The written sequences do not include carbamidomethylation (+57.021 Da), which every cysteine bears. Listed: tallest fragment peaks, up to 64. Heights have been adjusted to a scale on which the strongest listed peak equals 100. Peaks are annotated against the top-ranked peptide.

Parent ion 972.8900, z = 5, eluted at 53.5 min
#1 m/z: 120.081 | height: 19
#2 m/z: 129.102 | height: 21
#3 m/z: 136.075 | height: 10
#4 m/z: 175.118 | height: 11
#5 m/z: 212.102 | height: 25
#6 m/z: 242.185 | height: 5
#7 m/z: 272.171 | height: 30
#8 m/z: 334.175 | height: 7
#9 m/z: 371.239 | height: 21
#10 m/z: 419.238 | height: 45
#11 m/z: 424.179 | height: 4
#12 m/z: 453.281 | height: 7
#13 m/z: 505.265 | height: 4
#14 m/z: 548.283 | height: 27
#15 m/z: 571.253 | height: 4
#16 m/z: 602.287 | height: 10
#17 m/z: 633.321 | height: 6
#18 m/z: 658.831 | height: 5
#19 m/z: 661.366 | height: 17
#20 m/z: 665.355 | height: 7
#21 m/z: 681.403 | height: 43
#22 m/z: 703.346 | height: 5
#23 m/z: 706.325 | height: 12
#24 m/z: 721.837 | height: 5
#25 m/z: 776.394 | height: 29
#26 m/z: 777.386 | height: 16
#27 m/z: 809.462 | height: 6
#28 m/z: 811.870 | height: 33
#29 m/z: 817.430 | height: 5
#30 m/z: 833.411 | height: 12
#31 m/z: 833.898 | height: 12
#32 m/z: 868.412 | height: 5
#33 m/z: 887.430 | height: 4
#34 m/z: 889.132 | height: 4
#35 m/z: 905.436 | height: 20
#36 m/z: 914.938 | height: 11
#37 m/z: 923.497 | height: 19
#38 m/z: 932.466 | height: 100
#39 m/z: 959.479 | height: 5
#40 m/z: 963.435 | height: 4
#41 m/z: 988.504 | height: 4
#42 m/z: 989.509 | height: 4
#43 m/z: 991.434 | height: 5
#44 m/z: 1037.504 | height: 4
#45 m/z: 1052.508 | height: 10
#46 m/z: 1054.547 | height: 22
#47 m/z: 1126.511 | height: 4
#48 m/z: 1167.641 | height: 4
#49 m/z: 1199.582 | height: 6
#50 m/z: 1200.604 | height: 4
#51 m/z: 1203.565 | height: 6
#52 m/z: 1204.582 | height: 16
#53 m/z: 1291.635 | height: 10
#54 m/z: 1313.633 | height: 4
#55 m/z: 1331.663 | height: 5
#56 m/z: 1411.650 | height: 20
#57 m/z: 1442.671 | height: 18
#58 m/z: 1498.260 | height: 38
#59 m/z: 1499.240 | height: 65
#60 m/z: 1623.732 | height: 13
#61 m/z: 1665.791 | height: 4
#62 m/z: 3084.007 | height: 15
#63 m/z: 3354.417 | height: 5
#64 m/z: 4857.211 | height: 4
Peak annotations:
120.081 immonium F
136.075 immonium Y
175.118 y1+
212.102 b2+
242.185 internal KI
419.238 y3+
548.283 y4+
571.253 internal PMIDN
661.366 y5+
706.325 y11++
776.394 y6+
887.430 y7-H2O+
905.436 y7+
932.466 b16-NH3++
988.504 b8+
989.509 b8+ 13C
1052.508 y8+
1199.582 y9+
1291.635 y32+++
1411.650 y11+
1623.732 y13+
First choice: NPNYKGKWKPPMIDNPSYQGIWKPRKIPN[Deamidated]PDFFEDLEPFR
Estimated confidence: uncertain
Runners-up: NPNYKGKWKPPMIDN[Deamidated]PSYQGIWKPRKIPNPDFFEDLEPFR, outside chance; NPNYKGKWKPPMIDNPSYQ[Deamidated]GIWKPRKIPNPDFFEDLEPFR, outside chance; NPNYKGKWKPPMIDNPSYQGIWKPRKIPNPDFFEDLEPFR selected as M+1, outside chance
Protein match: Calnexin (CANX, P27824)
Residues: 376-415
Species: Homo sapiens
Measured neutral mass: 4859.414 Da

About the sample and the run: Material from Homo sapiens was analysed. Peptide fragmentation: HCD.